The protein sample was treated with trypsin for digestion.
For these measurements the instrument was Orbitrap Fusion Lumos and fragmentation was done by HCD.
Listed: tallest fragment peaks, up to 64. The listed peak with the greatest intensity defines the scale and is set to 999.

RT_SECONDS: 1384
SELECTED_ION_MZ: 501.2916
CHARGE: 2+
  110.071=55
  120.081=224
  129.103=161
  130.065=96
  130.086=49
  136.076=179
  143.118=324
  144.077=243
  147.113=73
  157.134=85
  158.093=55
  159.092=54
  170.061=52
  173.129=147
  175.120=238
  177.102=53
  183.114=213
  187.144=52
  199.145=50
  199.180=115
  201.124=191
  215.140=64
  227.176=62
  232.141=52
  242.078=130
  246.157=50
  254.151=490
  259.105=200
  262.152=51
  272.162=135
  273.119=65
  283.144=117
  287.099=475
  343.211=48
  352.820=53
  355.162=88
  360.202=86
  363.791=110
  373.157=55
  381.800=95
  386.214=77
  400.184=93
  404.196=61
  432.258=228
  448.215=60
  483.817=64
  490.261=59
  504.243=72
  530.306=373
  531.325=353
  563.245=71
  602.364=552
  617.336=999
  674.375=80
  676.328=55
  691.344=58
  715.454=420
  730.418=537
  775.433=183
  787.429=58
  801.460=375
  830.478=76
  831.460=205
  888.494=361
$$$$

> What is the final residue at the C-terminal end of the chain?
That is arginine (R).

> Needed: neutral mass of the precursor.
1000.569 Da, i.e. (m/z − 1.00728) × 2.

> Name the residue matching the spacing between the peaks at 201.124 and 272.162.
With a residue mass of 71.037, alanine (A) matches the gap of 71.038.

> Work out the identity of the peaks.
y1-NH3 = 158.093; a2 = 173.129; y1 = 175.120; b2-H2O = 183.114; b2 = 201.124; b3-H2O = 254.151; b3 = 272.162; y3 = 360.202; y5 = 530.306; y6 = 617.336; y7 = 730.418; y8 = 801.460; y9 = 888.494

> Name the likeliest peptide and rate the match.
1. LSALSGLANR [confident]

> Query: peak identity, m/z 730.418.
m/z 730.418 is identified as y7, representing the last 7 residues (LSGLANR), charge 1+.

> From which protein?
E3 ubiquitin ligase BIG BROTHER-related (BBR, Q9LT17), residues 210 to 219; number of other genes with the same peptide: 4.